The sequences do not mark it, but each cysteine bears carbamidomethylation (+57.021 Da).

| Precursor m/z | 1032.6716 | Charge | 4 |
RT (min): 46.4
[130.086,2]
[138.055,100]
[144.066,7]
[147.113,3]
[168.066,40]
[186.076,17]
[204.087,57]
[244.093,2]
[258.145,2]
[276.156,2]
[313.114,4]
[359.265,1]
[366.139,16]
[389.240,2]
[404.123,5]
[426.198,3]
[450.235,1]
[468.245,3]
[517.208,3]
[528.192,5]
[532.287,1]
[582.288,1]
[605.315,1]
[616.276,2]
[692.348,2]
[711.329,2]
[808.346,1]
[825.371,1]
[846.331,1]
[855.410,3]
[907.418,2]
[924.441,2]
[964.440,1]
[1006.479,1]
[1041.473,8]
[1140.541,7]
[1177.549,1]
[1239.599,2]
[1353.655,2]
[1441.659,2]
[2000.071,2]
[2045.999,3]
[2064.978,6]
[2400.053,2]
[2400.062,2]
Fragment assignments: no assignments
Proposed sequence: unidentified
Measured neutral mass: 4126.657 Da

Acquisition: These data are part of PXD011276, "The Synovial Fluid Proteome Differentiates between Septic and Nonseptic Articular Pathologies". In terms of species, the sample is from Equus caballus. Sample conditions: material: synovial fluid; health: osteochondrosis; extract: ProteoMiner low-abundance protein enrichment, on-bead tryptic digest. Digest: trypsin. What were the spectra measured on? Q Exactive.